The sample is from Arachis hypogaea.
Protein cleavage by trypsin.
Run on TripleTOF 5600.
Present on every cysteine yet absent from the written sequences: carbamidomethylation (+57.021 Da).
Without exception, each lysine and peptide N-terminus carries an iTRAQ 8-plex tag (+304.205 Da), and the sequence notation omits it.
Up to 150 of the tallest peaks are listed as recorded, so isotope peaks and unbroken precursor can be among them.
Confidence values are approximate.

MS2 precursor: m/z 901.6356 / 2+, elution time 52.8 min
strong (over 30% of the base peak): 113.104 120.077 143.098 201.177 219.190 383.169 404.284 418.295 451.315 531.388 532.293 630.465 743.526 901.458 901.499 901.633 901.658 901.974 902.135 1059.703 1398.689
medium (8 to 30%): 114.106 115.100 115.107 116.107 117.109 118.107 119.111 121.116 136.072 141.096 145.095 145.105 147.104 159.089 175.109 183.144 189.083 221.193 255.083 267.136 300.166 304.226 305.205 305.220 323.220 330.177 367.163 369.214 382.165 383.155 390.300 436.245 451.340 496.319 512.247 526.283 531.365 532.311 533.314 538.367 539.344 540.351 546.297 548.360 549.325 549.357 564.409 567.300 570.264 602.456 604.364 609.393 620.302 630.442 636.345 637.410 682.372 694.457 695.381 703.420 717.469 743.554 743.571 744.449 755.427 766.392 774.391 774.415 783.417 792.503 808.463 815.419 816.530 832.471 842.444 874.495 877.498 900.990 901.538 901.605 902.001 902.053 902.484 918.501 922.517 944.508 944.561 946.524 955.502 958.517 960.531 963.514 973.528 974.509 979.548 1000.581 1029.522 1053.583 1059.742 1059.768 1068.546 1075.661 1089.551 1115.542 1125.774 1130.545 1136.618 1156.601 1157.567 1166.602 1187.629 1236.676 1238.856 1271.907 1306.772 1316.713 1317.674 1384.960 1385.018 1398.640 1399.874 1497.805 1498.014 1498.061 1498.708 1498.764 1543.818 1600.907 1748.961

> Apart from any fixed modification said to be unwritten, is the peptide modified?
No.

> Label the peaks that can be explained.
113.104 tag reporter, 114.106 tag reporter, 115.107 tag reporter, 116.107 tag reporter, 117.109 tag reporter, 118.107 tag reporter, 119.111 tag reporter, 121.116 tag reporter, 390.300 a1, 418.295 b1, 451.315 y1, 531.388 b2, 564.409 y2, 602.456 a3, 609.393 internal-PTLALI, 630.442 b3, 743.526 b4, 1059.703 y7, 1125.774 b8, 1238.856 b9, 1384.960 y10

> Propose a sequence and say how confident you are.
{"IIVLPTLALIK": 0.99}